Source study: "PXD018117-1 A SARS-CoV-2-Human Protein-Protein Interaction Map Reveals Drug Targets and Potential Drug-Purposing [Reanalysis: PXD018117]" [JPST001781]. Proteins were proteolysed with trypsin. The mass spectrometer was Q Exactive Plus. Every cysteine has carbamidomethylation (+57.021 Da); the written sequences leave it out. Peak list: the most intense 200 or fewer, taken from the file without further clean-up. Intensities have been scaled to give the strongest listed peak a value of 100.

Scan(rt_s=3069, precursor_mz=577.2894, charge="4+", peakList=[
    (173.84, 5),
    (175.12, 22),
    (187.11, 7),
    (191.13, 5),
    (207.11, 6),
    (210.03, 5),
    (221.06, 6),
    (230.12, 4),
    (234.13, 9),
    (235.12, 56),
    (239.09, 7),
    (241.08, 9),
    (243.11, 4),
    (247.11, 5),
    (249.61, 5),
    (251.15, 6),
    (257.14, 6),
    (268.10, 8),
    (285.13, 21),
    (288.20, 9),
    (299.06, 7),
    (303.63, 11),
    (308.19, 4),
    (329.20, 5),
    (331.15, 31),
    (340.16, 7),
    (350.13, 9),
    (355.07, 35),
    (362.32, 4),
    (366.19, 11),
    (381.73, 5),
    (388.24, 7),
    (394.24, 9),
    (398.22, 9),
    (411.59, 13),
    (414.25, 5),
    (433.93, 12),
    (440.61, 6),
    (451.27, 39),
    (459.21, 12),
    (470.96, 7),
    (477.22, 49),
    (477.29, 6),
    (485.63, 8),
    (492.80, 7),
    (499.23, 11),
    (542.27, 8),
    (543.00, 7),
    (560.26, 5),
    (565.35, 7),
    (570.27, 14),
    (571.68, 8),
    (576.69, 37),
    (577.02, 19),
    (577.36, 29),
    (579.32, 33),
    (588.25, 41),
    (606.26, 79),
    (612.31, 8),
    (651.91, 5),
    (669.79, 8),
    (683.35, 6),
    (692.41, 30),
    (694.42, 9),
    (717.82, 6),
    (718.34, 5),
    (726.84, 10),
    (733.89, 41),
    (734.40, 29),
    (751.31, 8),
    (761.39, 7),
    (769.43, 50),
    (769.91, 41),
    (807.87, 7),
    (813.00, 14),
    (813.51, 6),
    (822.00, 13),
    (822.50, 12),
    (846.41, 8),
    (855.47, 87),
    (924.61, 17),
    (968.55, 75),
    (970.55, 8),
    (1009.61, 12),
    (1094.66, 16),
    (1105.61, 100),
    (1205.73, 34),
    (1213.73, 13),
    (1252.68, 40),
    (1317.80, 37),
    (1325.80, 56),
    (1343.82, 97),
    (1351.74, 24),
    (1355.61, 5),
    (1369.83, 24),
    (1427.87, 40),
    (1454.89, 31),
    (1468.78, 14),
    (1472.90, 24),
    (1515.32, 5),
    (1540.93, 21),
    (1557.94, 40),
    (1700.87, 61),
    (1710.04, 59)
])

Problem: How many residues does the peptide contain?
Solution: The peptide has 18 residues.

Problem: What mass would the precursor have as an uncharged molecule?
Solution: Taking the proton mass 1.00728 off the m/z and then multiplying by 4 gives 2305.128 Da.

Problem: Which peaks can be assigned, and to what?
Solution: y1+ (175.12) | b2+ (235.12) | NQ internal (243.11) | HL internal (251.15) | FH-CO internal (257.14) | FH internal (285.13) | y2+ (288.20) | b5++ (303.63) | b3-H2O+ (331.15) | PNQ internal (340.16) | YAD internal (350.13) | FHL internal (398.22) | y3+ (451.27) | b4-H2O+ (459.21) | b4+ (477.22) | DVFH internal (499.23) | y4+ (579.32) | b5-H2O+ (588.25) | b5+ (606.26) | b11++ (669.79) | y5+ (692.41) | b12-NH3++ (717.82) | y11++ (733.89) | b6-H2O+ (751.31) | b13++ (807.87) | y6+ (855.47) | y7+ (968.55) | y8+ (1105.61) | y9+ (1252.68) | y10+ (1351.74) | y13+ (1700.87)

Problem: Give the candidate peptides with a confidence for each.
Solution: HPNQEYADVFHLYLQYIR, 99%

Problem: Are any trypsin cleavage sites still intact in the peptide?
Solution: No, none.

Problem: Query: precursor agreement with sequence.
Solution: The expected m/z is 577.2893, making the error +0.2 ppm.

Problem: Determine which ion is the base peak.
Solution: That's y8+ at m/z 1105.61, in other words the last 8 residues (HLYLQYIR), charge 1+.